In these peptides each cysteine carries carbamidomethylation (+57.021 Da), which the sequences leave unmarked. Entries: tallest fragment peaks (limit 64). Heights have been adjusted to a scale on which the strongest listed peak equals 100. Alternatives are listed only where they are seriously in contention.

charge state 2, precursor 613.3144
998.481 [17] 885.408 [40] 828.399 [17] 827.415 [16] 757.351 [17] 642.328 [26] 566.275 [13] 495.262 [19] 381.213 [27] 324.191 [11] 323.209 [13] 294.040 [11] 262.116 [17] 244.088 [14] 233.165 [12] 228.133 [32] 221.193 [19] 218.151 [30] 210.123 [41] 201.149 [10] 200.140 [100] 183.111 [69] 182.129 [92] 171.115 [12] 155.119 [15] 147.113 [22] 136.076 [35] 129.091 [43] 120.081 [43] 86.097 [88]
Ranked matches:
- QVLGADFNYAK (99%)
Mods: none
Chemical formula: C56H84N14O17
Theoretical neutral mass: 1224.6139 Da
Explained intensity: 68%
Bond coverage: 9 of 10
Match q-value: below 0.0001
Source protein: Oxidoreductase, Gfo/Idh/MocA family protein (SPD_1311, A0A0H2ZN65)
Position in protein: 139-149
Taxon: Streptococcus pneumoniae
Labelled peaks:
147.113: y1
218.151: y2
381.213: y3
495.262: y4
642.328: y5
757.351: y6
828.399: y7
885.408: y8
998.481: y9
228.133: b2
210.123: b2-H2O
323.209: b3-H2O
324.191: b3-NH3
827.415: b8-H2O
200.140: a2
171.115: int LG
262.116: int FN
86.097: immonium L/I
120.081: immonium F
136.076: immonium Y

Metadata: The study covers Streptococcus pneumoniae TIGR4 and Streptococcus pneumoniae D39. Protease: trypsin. Instrument | Q Exactive HF.